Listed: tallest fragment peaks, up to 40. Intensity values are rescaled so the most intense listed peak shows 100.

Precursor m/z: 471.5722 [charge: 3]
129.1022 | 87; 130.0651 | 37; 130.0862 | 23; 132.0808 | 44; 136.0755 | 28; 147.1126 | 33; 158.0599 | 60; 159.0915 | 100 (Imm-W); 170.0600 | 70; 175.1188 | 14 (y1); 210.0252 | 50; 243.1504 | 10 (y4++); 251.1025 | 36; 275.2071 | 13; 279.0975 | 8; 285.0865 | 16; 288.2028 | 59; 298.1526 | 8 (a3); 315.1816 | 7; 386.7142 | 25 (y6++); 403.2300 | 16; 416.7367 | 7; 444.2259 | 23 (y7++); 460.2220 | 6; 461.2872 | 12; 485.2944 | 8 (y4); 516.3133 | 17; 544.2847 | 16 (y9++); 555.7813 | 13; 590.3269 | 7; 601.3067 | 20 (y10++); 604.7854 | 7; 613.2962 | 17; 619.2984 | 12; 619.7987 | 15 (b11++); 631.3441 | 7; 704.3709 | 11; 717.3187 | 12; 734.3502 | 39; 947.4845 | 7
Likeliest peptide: NPNSIDTWPGRR 99%
Mods: none | Formula: C60H93N21O19 | Theoretical neutral mass: 1411.6957 Da | Cleavages seen: 6 of 11 | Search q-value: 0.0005 | Protein's organism: Mus musculus

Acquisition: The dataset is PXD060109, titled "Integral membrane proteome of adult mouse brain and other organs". The sample comes from Mus musculus. Digestion of the proteins employed trypsin.